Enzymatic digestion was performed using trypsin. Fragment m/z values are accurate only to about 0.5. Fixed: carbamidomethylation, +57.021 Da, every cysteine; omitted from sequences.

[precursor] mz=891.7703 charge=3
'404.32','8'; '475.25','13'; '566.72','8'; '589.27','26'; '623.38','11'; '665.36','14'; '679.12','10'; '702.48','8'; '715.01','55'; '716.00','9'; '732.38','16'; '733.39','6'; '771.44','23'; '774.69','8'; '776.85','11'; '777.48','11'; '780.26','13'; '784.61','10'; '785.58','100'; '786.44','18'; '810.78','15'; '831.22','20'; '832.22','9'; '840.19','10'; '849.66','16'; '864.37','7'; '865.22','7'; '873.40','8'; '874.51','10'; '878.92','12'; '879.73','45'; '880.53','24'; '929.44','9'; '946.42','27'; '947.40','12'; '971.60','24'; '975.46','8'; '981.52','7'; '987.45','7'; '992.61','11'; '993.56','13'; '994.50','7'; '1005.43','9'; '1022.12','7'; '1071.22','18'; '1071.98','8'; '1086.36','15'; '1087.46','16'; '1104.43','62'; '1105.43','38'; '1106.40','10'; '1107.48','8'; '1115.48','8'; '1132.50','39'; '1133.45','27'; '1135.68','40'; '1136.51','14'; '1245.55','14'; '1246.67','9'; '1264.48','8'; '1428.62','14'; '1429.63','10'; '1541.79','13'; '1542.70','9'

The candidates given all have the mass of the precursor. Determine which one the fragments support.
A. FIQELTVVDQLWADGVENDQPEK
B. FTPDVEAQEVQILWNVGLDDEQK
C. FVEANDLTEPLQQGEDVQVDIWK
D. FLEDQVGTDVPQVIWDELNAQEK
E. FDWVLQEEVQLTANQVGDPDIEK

Answer: D

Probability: 99%
Peak assignments: 404.32 = y3 +QEK, 475.25 = y4 +A, 589.27 = y5 +N, 702.48 = y6 +L, 946.42 = y8 +DE, 1132.50 = y9 +W, 566.72 = y9^2, 1245.55 = y10 +I, 623.38 = y10^2, 785.58 = y13^2 +PQV, 971.60 = y17^2, 732.38 = b6, 1005.43 = b9 +GTD, 1104.43 = b10 +V, 665.36 = b12^2 +PQ, 1428.62 = b13 +V, 715.01 = b13^2, 1541.79 = b14 +I, 771.44 = b14^2, 864.37 = b15^2 +W, 1135.68 = b20^2, 929.44 = y8-NH3, 1115.48 = y9-NH3, 873.40 = b8-NH3, 987.45 = b9-H2O, 1087.46 = b10-NH3, 733.39 = b6 isotope, 947.40 = y8 isotope, 1105.43 = b10 isotope, 1133.45 = y9 isotope, 1246.67 = y10 isotope, 1429.63 = b13 isotope, 1542.70 = b14 isotope